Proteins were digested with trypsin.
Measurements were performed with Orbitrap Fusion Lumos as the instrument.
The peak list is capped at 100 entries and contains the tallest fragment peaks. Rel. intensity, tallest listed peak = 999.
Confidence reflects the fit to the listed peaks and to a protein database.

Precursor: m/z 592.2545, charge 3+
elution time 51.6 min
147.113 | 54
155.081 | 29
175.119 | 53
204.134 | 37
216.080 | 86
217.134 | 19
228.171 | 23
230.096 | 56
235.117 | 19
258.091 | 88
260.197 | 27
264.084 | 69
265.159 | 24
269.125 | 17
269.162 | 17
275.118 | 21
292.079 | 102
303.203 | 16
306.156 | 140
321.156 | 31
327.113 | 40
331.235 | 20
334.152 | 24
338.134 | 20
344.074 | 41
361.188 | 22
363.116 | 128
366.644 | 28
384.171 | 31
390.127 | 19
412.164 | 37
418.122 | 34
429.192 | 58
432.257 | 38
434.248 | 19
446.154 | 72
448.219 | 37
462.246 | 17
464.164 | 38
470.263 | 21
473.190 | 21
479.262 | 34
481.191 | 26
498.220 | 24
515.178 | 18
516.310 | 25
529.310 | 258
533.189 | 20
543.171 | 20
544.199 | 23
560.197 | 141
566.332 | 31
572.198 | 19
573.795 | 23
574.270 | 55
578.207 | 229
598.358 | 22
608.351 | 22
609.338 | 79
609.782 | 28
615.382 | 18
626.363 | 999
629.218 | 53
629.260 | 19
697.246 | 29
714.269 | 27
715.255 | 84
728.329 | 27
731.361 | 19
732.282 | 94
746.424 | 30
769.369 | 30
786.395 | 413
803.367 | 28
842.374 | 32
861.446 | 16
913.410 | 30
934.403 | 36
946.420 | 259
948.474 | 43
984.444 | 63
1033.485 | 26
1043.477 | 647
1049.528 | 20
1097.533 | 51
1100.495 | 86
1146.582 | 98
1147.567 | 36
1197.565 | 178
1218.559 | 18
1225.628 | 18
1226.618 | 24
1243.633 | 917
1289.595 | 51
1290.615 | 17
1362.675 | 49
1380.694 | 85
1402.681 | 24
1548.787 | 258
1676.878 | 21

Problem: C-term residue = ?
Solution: Arginine (R).

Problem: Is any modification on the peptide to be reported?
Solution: Yes: carbamidomethylation on C1, carbamidomethylation on C9 and carbamidomethylation on C10.

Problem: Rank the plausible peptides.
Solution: C[+57.0215]MATNPGPC[+57.0215]C[+57.0215]PPSVAR (0.99)

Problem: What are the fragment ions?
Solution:
m/z 626.363: y6
m/z 1043.477: y9
m/z 786.395: y7
m/z 946.420: y8
m/z 529.310: y5
m/z 578.207: b5
m/z 560.197: b5-H2O
m/z 363.116: b3
m/z 292.079: b2
m/z 732.282: b7
m/z 258.091: internal PC[+57.0215]
m/z 1100.495: y10
m/z 715.255: b7-NH3
m/z 609.338: y6-NH3
m/z 446.154: b4-H2O
m/z 264.084: a2
m/z 230.096: internal PC[+57.0215]-CO
m/z 175.119: y1
m/z 464.164: b4
m/z 432.257: y4
m/z 412.164: internal PGPC[+57.0215]
m/z 418.122: internal PC[+57.0215]C[+57.0215]
m/z 769.369: y7-NH3
m/z 155.081: internal PG
m/z 714.269: b7-H2O
m/z 265.159: y5++
m/z 608.351: y6-H2O
m/z 572.198: internal PGPC[+57.0215]C[+57.0215]
m/z 515.178: internal PC[+57.0215]C[+57.0215]P
m/z 269.125: internal NPG